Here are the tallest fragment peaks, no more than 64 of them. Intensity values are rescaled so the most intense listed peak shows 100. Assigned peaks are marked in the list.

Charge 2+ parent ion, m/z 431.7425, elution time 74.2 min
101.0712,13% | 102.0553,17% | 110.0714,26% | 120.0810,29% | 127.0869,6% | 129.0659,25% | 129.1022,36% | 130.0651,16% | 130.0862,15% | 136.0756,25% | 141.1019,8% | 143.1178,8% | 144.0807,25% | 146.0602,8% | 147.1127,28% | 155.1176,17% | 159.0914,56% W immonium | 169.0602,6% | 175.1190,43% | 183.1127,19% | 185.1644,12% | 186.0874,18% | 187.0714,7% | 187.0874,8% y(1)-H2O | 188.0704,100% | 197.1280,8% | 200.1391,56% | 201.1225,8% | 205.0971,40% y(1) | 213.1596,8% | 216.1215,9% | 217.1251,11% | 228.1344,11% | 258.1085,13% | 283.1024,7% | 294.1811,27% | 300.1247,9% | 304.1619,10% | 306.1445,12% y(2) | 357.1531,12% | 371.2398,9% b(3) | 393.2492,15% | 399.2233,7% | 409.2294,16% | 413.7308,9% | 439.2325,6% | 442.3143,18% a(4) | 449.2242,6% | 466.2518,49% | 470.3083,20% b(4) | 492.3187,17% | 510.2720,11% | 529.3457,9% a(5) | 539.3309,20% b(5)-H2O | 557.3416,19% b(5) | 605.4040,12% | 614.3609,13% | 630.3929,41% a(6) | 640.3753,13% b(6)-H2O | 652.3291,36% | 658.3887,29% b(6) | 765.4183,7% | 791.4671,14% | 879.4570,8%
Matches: {"RLTVSTW": 0.95}
Calculated mass: 861.4709 Da | Share of listed intensity explained: 24% | Cleavages seen: 4 of 6 | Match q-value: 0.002 | Protein's organism: Mus musculus | Neutral mass: 861.470 Da | Order taken from the database: R1-T3

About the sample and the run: Biological source: Mus musculus. The sample: genotype: wild type; material: spleen; extract: integral membrane fraction (carbonate-extracted); time: adult. The peptides result from digestion with trypsin.